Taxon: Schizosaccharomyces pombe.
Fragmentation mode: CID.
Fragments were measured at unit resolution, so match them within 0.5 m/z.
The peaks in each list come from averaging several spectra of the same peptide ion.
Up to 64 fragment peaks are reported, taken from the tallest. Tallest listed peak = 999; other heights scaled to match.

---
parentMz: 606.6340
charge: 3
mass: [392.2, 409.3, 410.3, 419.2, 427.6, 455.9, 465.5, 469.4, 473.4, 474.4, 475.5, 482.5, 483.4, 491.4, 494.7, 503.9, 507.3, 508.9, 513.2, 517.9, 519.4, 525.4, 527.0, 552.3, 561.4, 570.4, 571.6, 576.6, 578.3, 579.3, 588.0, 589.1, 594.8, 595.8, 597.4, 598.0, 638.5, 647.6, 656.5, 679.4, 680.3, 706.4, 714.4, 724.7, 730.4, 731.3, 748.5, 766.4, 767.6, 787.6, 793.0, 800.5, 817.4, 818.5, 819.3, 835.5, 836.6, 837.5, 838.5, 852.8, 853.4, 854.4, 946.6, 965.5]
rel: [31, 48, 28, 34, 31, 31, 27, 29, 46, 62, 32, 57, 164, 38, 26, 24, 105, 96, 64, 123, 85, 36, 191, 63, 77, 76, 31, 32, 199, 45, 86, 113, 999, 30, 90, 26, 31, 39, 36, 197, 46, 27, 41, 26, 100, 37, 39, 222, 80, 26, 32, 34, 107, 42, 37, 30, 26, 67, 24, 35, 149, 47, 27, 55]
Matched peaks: 392.2 = y4 | 483.4 = b9(2+) | 507.3 = y5 | 517.9 = b10-18(2+) or y11-18(2+) | 527.0 = y11(2+) or b10(2+) | 578.3 = y6 | 579.3 = y6 isotope | 679.4 = b6 or y7 | 766.4 = y8 or b7 | 837.5 = b8 | 838.5 = b8 isotope | 853.4 = y9 | 854.4 = y9 isotope | 965.5 = b9
Peptide: LLHDSLSAQSSTADGTSK
Match confidence: firm, 99%
PTMs: none; Calculated monoisotopic mass: 1816.8803 Da; Matched intensity: 33%; Species: Schizosaccharomyces pombe; Residues the ladder does not order: L1-A8, S10-T12, G15-K18